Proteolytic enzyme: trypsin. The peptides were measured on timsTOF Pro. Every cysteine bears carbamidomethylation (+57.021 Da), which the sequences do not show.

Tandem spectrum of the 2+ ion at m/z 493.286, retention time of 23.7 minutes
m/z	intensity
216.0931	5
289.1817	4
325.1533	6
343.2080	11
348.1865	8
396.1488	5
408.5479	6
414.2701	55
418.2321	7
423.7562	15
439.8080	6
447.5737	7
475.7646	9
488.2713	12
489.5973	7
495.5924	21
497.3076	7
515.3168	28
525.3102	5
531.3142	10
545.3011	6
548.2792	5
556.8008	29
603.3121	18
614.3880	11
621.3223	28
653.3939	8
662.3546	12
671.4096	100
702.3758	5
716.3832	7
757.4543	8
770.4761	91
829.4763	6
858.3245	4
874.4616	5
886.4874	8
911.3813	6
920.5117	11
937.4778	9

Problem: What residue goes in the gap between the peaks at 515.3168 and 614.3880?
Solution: It works out to 99.0712, which fits valine (V) (residue mass 99.0684).

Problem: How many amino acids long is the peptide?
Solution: The peptide is 10 residues long.

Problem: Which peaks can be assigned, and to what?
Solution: y4 414.2701; y5 515.3168; y6 614.3880; y7 671.4096; y8 770.4761; y5-H2O 497.3076; y7-H2O 653.3939

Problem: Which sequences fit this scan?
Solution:
1. SQVGVTPGLK (prob. 99%)